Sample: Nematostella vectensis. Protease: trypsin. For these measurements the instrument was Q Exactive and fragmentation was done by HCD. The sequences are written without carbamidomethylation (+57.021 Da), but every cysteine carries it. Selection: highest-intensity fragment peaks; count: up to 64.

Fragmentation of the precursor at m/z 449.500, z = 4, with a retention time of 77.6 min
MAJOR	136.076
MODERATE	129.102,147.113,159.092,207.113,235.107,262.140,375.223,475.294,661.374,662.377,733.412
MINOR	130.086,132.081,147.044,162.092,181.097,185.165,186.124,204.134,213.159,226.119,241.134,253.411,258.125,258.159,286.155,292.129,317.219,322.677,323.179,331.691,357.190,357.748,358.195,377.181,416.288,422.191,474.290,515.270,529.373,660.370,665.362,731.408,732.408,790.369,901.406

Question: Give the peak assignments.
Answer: 147.113 -> y_1, 204.134 -> y_2, 317.219 -> y_3, 416.288 -> y_4, 529.373 -> y_5, 357.748 -> y_7++, 292.129 -> b_2, 129.102 -> y_1-H2O, 130.086 -> y_1-NH3, 186.124 -> y_2-H2O, 136.076 -> Imm-Y

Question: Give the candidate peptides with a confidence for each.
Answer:
1. YQFLREEDGKLVLGK, probability 99%